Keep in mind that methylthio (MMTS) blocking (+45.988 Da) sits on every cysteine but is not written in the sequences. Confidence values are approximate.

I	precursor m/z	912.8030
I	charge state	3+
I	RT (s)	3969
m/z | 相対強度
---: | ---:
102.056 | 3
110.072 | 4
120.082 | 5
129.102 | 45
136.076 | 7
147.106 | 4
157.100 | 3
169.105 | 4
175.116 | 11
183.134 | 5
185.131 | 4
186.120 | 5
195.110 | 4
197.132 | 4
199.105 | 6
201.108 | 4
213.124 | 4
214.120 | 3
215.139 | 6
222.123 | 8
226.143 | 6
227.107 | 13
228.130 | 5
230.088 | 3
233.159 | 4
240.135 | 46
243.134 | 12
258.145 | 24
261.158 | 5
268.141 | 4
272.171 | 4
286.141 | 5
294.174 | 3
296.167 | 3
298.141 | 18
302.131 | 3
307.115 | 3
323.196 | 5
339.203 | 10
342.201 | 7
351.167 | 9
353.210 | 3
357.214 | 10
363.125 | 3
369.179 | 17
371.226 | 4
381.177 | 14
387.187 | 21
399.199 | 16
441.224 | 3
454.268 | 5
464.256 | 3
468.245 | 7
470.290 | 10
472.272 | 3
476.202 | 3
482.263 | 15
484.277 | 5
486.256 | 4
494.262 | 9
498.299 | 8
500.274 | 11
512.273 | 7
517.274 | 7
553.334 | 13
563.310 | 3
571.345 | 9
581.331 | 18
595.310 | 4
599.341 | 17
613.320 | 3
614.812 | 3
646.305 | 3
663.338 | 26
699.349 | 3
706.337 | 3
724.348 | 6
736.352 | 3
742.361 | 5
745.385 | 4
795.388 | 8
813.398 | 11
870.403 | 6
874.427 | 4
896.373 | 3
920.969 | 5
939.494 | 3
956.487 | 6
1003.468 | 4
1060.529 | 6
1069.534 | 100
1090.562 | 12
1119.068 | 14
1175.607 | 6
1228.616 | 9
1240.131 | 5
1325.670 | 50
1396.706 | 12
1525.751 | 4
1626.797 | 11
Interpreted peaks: [(102.056, "a1"), (175.116, "y1"), (214.120, "NV internal"), (215.139, "TI internal"), (240.135, "b2-H2O"), (243.134, "EL internal"), (258.145, "b2"), (298.141, "PEA internal"), (342.201, "ELV internal"), (369.179, "b3-H2O"), (371.226, "KEL internal"), (387.187, "b3"), (482.263, "b4-H2O"), (486.256, "KEEV internal"), (500.274, "b4"), (512.273, "PEATI internal"), (517.274, "y4"), (571.345, "a5"), (581.331, "b5-H2O"), (599.341, "b5"), (613.320, "PEATIT internal"), (614.812, "y10^2"), (663.338, "y11^2"), (745.385, "y6"), (874.427, "y7"), (920.969, "y16^2"), (956.487, "y17^2"), (1003.468, "y8"), (1060.529, "y19-H2O^2"), (1069.534, "y19^2"), (1119.068, "y20^2"), (1175.607, "y21^2"), (1228.616, "y10"), (1240.131, "y22^2"), (1325.670, "y11"), (1396.706, "y12"), (1525.751, "y13"), (1626.797, "y14")]
Peptide call: EKELVPEATITEAPPKEEVENVER
Reliability: 99%
Other contenders: none found
Mods: none; Formula: C118H194N30O44; Calculated monoisotopic mass: 2735.3865 Da; Matched intensity: 58%; Backbone bonds with an ion: 16 of 23; Neutral mass: 2735.387 Da; Order taken from the database: E1-K2, P6-E7, T9-I10, P15-K16, V19-E20, N21-E23

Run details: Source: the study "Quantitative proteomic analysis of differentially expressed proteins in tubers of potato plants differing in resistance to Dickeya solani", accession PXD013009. Species: Solanum tuberosum. Conditions of this sample: material: tuber tissue. Protease: trypsin. MS/MS acquired on Q Exactive.